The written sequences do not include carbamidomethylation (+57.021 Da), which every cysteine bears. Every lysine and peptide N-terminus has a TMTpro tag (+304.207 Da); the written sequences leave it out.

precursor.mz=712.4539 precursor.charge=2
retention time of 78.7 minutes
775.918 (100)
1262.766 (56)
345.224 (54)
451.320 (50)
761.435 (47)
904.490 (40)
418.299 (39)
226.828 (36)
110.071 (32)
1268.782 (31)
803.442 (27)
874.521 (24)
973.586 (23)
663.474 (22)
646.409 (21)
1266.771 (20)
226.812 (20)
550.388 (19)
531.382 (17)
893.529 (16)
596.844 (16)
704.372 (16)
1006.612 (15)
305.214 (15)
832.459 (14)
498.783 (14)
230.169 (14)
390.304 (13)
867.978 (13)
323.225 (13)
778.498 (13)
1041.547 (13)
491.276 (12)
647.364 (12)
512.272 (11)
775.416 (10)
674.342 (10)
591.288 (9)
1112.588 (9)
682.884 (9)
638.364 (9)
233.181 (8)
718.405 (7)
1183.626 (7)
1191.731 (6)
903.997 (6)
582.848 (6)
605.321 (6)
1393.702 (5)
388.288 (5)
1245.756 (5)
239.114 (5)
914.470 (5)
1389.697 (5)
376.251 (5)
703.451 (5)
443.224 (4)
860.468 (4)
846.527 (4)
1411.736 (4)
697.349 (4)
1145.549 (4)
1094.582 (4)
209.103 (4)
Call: LIDDIVK, near certain, 98%
Mods: only the fixed ones; Error: -0.7 ppm; Bonds covered: 6 of 6; Order taken from the database: none
Fragment annotation:
451.32,y_1
761.44,b_4
418.30,b_1
874.52,b_5
973.59,b_6
663.47,y_3
646.41,b_3
550.39,y_2
531.38,b_2
893.53,y_5
1006.61,y_6
305.21,tag ion
390.30,a_1
778.50,y_4
703.45,precursor-H2O(2+)
846.53,a_5

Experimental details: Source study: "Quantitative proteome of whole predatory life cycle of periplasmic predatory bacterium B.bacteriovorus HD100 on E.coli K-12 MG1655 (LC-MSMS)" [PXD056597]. Sample species: Bdellovibrio bacteriovorus HD100. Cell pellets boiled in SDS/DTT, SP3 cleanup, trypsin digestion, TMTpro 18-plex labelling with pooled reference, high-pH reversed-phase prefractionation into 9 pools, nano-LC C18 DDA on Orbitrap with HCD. Recorded for this sample: strain: HD100 and K-12 MG1655; material: cell pellet; genotype: wild type; medium: Ca/HEPES buffer. Cleaved with trypsin. The measurements were made on Orbitrap Fusion Lumos.